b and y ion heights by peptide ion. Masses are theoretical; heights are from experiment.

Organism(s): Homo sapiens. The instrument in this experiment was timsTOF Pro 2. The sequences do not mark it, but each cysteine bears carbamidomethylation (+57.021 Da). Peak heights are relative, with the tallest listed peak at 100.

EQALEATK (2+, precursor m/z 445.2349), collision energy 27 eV
248.160 <100.0> [y2+]
258.108 <58.8> [b2+]
319.198 <67.6> [y3+]
448.240 <52.9> [y4+]
561.324 <63.2> [y5+]
571.272 <35.3> [b5+]
632.361 <83.8> [y6+]

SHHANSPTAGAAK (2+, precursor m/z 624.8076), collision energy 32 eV
225.098 <86.0> [b2+]
346.208 <72.0> [y4+]
362.157 <94.0> [b3+]
417.246 <20.0> [y5+]
433.194 <100.0> [b4+]
547.237 <42.0> [b5+]
615.346 <80.0> [y7+]
634.269 <80.0> [b6+]
702.378 <96.0> [y8+]
816.421 <76.0> [y9+]
887.458 <100.0> [y10+]
1024.517 <20.0> [y11+]
1031.465 <22.0> [b11+]

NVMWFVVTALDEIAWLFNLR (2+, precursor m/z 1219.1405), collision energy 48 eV
214.119 <94.8> [b2+]
345.159 <72.4> [b3+]
402.246 <100.0> [y3+]
531.238 <46.6> [b4+]
549.314 <75.9> [y4+]
662.398 <81.1> [y5+]
678.307 <44.8> [b5+]
777.375 <84.5> [b6+]
848.478 <44.8> [y6+]
876.444 <72.4> [b7+]
919.515 <100.0> [y7+]
977.491 <36.2> [b8+]
1048.528 <36.2> [b9+]
1161.613 <17.2> [b10+]
1276.668 <44.8> [y10+]
1389.753 <67.2> [y11+]

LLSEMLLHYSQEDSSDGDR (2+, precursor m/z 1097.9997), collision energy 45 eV
347.167 <100.0> [y3+]
574.291 <63.8> [b5+]
636.258 <40.6> [y6+]
687.375 <29.0> [b6+]
937.518 <62.3> [b8+]

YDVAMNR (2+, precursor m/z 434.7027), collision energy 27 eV
279.098 <17.6> [b2+]
289.162 <25.2> [y2+]
420.202 <35.9> [y3+]
491.239 <74.4> [y4+]
590.308 <100.0> [y5+]
705.335 <65.6> [y6+]

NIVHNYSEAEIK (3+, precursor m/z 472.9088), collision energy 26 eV
228.134 <44.2> [b2+]
260.197 <48.8> [y2+]
327.203 <48.8> [b3+]
389.239 <24.4> [y3+]
460.277 <58.2> [y4+]
545.762 <66.3> [y9++]
578.305 <23.3> [b5+]
589.319 <58.2> [y5+]
595.296 <100.0> [y10++]
651.838 <52.3> [y11++]
676.351 <54.6> [y6+]
741.368 <55.8> [b6+]
839.415 <46.5> [y7+]
953.457 <51.2> [y8+]

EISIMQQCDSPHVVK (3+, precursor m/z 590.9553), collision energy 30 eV
243.134 <27.2> [b2+]
246.181 <57.2> [y2+]
330.166 <19.7> [b3+]
345.250 <16.8> [y3+]
443.250 <29.5> [b4+]
471.229 <22.0> [y8++]
482.309 <27.2> [y4+]
535.258 <17.9> [y9++]
574.291 <13.3> [b5+]
579.361 <24.9> [y5+]
599.288 <32.4> [y10++]
664.808 <100.0> [y11++]
666.393 <12.7> [y6+]
764.866 <24.3> [y13++]
781.420 <28.9> [y7+]
812.877 <23.1> [b14++]
821.408 <19.1> [y14++]
941.451 <45.1> [y8+]
1069.510 <11.6> [y9+]
1197.568 <28.9> [y10+]

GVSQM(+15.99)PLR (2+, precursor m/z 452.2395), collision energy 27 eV
288.203 <35.3> [y2+]
385.256 <100.0> [y3+]
519.223 <18.5> [b5+]
532.291 <79.0> [y4+]
660.350 <43.7> [y5+]
747.382 <89.9> [y6+]

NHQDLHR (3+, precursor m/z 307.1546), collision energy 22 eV
252.109 <35.2> [b2+]
270.648 <47.6> [y4++]
312.178 <100.0> [y2+]
334.677 <66.7> [y5++]
380.168 <40.0> [b3+]
425.262 <56.2> [y3+]
495.195 <40.9> [b4+]
540.289 <38.1> [y4+]
668.347 <49.5> [y5+]

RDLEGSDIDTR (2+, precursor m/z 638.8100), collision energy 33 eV
272.135 <25.0> [b2+]
276.167 <100.0> [y2+]
504.278 <58.7> [y4+]
514.262 <17.4> [b4+]
571.283 <14.0> [b5+]
658.315 <5.8> [b6+]
763.358 <12.8> [y7+]
773.342 <79.6> [b7+]
886.427 <14.0> [b8+]
892.401 <11.6> [y8+]
1001.453 <62.8> [b9+]
1005.485 <26.7> [y9+]
1120.512 <24.4> [y10+]

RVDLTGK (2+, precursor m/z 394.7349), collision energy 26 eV
256.177 <14.6> [b2+]
305.182 <21.5> [y3+]
371.204 <100.0> [b3+]
418.266 <16.4> [y4+]
484.288 <22.4> [b4+]
585.336 <13.3> [b5+]
632.361 <10.0> [y6+]
642.357 <18.5> [b6+]

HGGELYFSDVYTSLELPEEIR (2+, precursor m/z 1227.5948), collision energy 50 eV
195.088 <58.4> [b2+]
252.109 <34.8> [b3+]
381.152 <100.0> [b4+]
417.246 <57.3> [y3+]
494.236 <12.4> [b5+]
546.288 <68.6> [y4+]
643.341 <68.6> [y5+]
657.299 <28.1> [b6+]
756.425 <38.2> [y6+]
804.367 <43.8> [b7+]
885.468 <27.0> [y7+]
891.400 <60.7> [b8+]
998.552 <52.8> [y8+]
1006.427 <22.5> [b9+]
1105.495 <11.2> [b10+]
1268.558 <11.2> [b11+]

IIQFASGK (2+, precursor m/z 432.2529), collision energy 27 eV
291.166 <89.8> [y3+]
355.234 <14.1> [b3+]
362.203 <35.6> [y4+]
502.302 <11.9> [b4+]
509.272 <96.6> [y5+]
637.330 <100.0> [y6+]
660.372 <18.6> [b6+]
750.414 <32.2> [y7+]